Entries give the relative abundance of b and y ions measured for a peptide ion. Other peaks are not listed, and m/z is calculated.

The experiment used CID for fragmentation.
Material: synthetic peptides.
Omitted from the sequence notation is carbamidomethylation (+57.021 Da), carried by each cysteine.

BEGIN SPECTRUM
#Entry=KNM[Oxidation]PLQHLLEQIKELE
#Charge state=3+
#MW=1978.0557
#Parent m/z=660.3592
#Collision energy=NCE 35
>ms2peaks
(243.145,32) <b2>
(261.145,75) <y2>
(390.187,54) <y3>
(433.221,258) <b7^2>
(487.233,11) <b4>
(489.763,301) <b8^2>
(501.279,32) <y8^2>
(518.282,161) <y4>
(546.305,247) <b9^2>
(557.821,21) <y9^2>
(600.317,43) <b5>
(610.826,193) <b10^2>
(626.351,140) <y10^2>
(631.366,140) <y5>
(674.856,290) <b11^2>
(690.380,32) <y11^2>
(728.376,107) <b6>
(731.398,655) <b12^2>
(746.922,11) <y12^2>
(759.425,118) <y6>
(795.445,440) <b13^2>
(859.967,333) <b14^2>
(865.435,97) <b7>
(868.966,54) <y14^2>
(888.467,279) <y7>
(916.509,999) <b15^2>
(925.988,601) <y15^2>
(978.519,32) <b8>
(1001.551,376) <y8>
(1091.603,11) <b9>
(1114.635,64) <y9>
(1220.646,21) <b10>
(1251.694,11) <y10>
END SPECTRUM

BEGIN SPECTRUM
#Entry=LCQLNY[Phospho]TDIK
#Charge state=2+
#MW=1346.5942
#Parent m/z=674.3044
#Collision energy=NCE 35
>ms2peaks
(260.197,210) <y2>
(274.122,340) <b2>
(375.224,90) <y3>
(402.181,310) <b3>
(417.176,90) <y6^2>
(473.718,30) <y7^2>
(476.271,330) <y4>
(515.265,240) <b4>
(537.747,130) <y8^2>
(617.762,669) <y9^2>
(629.308,160) <b5>
(719.301,340) <y5>
(833.344,999) <y6>
(872.337,150) <b6>
(946.428,789) <y7>
(973.385,60) <b7>
(1074.487,340) <y8>
(1088.412,460) <b8>
(1201.496,210) <b9>
(1234.517,20) <y9>
END SPECTRUM

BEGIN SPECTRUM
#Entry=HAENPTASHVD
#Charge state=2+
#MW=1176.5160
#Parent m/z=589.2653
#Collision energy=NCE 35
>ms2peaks
(209.103,190) <b2>
(338.146,40) <b3>
(361.167,20) <b7^2>
(370.172,140) <y3>
(452.189,110) <b4>
(457.204,130) <y4>
(473.212,999) <b9^2>
(520.736,30) <y10^2>
(522.747,899) <b10^2>
(528.241,20) <y5>
(549.242,40) <b5>
(629.289,20) <y6>
(650.289,20) <b6>
(721.326,210) <b7>
(726.342,150) <y7>
(808.358,130) <b8>
(840.385,110) <y8>
(945.417,40) <b9>
(969.427,220) <y9>
(1040.464,90) <y10>
END SPECTRUM

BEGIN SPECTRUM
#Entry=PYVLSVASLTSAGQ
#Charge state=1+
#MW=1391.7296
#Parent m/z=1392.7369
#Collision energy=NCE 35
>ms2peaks
(463.215,120) <y5>
(473.276,217) <b4>
(560.308,193) <b5>
(576.299,36) <y6>
(659.376,144) <b6>
(663.331,132) <y7>
(730.413,169) <b7>
(734.368,999) <y8>
(817.445,48) <b8>
(833.436,241) <y9>
(920.468,445) <y10>
(930.529,457) <b9>
(1031.577,505) <b10>
(1033.552,277) <y11>
(1118.609,337) <b11>
(1132.621,156) <y12>
(1189.646,674) <b12>
(1246.668,819) <b13>
END SPECTRUM

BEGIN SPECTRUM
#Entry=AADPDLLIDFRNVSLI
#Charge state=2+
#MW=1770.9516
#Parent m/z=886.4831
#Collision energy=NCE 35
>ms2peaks
(332.218,40) <y3>
(470.188,20) <b5>
(482.267,10) <y8^2>
(538.809,10) <y9^2>
(545.329,20) <y5>
(583.272,160) <b6>
(651.893,30) <y11^2>
(671.344,50) <b12^2>
(696.356,380) <b7>
(701.430,220) <y6>
(720.878,220) <b13^2>
(757.932,370) <y13^2>
(764.394,390) <b14^2>
(809.440,420) <b8>
(815.446,30) <y14^2>
(820.936,999) <b15^2>
(848.499,240) <y7>
(850.965,10) <y15^2>
(924.467,130) <b9>
(963.526,759) <y8>
(1071.536,140) <b10>
(1076.610,609) <y9>
(1189.694,320) <y10>
(1227.637,120) <b11>
(1302.778,70) <y11>
(1341.680,50) <b12>
(1417.805,10) <y12>
(1440.748,380) <b13>
(1514.858,30) <y13>
(1527.780,120) <b14>
END SPECTRUM

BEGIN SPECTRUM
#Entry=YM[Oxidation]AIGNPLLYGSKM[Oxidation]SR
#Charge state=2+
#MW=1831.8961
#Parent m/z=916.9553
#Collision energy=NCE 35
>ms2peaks
(311.106,92) <b2>
(382.143,148) <b3>
(409.186,55) <y3>
(495.227,74) <b4>
(535.787,204) <y9^2>
(537.281,92) <y4>
(552.249,55) <b5>
(584.313,92) <y10^2>
(624.313,92) <y5>
(641.335,92) <y11^2>
(666.292,185) <b6>
(669.845,166) <y12^2>
(681.335,611) <y6>
(712.866,37) <b13^2>
(726.387,185) <y13^2>
(761.906,444) <y14^2>
(763.344,74) <b7>
(786.383,92) <b14^2>
(829.899,74) <b15^2>
(835.424,185) <y15^2>
(844.398,629) <y7>
(876.428,647) <b8>
(957.482,296) <y8>
(989.512,185) <b9>
(1070.566,74) <y9>
(1152.576,166) <b10>
(1167.619,999) <y10>
(1209.597,55) <b11>
(1281.662,148) <y11>
(1296.629,37) <b12>
(1338.683,500) <y12>
(1424.724,19) <b13>
(1451.767,55) <y13>
(1522.805,111) <y14>
(1571.760,37) <b14>
(1658.792,19) <b15>
END SPECTRUM

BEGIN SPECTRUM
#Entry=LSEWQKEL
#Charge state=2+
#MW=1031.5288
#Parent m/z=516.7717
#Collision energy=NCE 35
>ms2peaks
(201.123,185) <b2>
(261.145,74) <y2>
(330.166,185) <b3>
(386.703,74) <b6^2>
(389.239,333) <y3>
(416.714,999) <y6^2>
(451.224,851) <b7^2>
(460.230,74) <y7^2>
(644.304,222) <b5>
(703.377,407) <y5>
(772.399,185) <b6>
(832.420,481) <y6>
(901.441,518) <b7>
(919.452,148) <y7>
END SPECTRUM

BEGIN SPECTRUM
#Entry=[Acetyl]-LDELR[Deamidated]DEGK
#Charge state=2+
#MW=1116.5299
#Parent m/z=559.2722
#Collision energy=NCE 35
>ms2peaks
(204.134,280) <y2>
(271.129,70) <b2>
(303.148,90) <y5^2>
(333.177,270) <y3>
(335.674,10) <b5^2>
(393.187,110) <b6^2>
(400.171,360) <b3>
(424.211,70) <y7^2>
(448.204,889) <y4>
(457.709,40) <b7^2>
(481.725,679) <y8^2>
(486.219,60) <b8^2>
(513.255,999) <b4>
(605.289,460) <y5>
(670.341,150) <b5>
(718.373,310) <y6>
(785.368,130) <b6>
(847.416,150) <y7>
(914.410,210) <b7>
(962.443,270) <y8>
(971.432,250) <b8>
END SPECTRUM